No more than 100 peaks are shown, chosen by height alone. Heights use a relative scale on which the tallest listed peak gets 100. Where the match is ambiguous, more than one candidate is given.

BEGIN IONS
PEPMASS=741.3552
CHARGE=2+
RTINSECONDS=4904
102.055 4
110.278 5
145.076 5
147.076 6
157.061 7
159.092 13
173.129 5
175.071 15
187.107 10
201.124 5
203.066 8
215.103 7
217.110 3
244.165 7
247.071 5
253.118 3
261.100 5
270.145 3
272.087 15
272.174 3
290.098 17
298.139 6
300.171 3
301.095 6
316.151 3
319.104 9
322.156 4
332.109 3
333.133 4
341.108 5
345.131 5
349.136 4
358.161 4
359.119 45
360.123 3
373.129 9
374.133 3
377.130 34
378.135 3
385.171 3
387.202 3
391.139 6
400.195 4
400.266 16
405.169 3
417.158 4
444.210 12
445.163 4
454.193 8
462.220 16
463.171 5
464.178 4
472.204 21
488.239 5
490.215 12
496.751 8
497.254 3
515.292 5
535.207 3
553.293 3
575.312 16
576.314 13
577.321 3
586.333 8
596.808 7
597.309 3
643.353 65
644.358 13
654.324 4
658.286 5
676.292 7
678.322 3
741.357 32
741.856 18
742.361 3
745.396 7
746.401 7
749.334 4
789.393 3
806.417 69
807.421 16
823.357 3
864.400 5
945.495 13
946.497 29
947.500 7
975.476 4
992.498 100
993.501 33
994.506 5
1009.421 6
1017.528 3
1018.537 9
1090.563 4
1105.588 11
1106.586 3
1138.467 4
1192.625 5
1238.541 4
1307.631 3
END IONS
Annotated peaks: 244.165 -> y2 +PK, 400.266 -> y3 +R, 515.292 -> y4 +D, 586.333 -> y5 +A, 643.353 -> y6 +G, 806.417 -> y7 +Y, 992.498 -> y8 +W, 496.751 -> y8^2+, 1105.588 -> y9 +I, 553.293 -> y9^2+, 1192.625 -> y10 +S, 596.808 -> y10^2+, 1307.631 -> y11 +D, 654.324 -> y11^2+, 175.071 -> b2 +SS, 290.098 -> b3 +D, 377.130 -> b4 +S, 490.215 -> b5 +I, 676.292 -> b6 +W, 1238.541 -> b11, 789.393 -> y7-NH3, 975.476 -> y8-NH3, 488.239 -> y8-NH3^2+, 157.061 -> b2-H2O, 272.087 -> b3-H2O, 359.119 -> b4-H2O, 472.204 -> b5-H2O, 658.286 -> b6-H2O, 147.076 -> a2, 349.136 -> a4, 462.220 -> a5, 741.357 -> parent^2+, 173.129 -> SI-CO internal, 201.124 -> SI internal, 203.066 -> SD internal, 272.174 -> IW-CO internal, 298.139 -> DSI-H2O internal, 300.171 -> IW internal, 316.151 -> DSI internal, 387.202 -> SIW internal, 400.195 -> GADR internal, 159.092 -> Imm-W, 360.123 -> b4-H2O isotope, 378.135 -> b4 isotope, 497.254 -> y8^2+ isotope, 597.309 -> y10^2+ isotope, 644.358 -> y6 isotope, 741.856 -> parent^2+ isotope, 742.361 -> parent^2+ 2nd isotope, 807.421 -> y7 isotope, 993.501 -> y8 isotope, 994.506 -> y8 2nd isotope, 1106.586 -> y9 isotope
Assignment: SSDSIWYGADRPK
Probability: 0.99
Elemental formula: C65H96N18O22
Theoretical neutral mass: 1480.6947 Da
Mass error: +0.8 ppm
Bonds covered: 10 of 12
Neutral mass: 1480.696 Da
Order not shown by the fragments: P12-K13

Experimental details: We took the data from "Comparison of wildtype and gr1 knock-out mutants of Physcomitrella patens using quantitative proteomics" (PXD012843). The material is from Physcomitrium patens. The sample: material: protonema; treatment: low light; mixed genotypes: wild type background (plastid roGFP2 sensor line) and gr1 knockout. Enzymatic digestion was performed using trypsin. Setup: Q Exactive, HCD.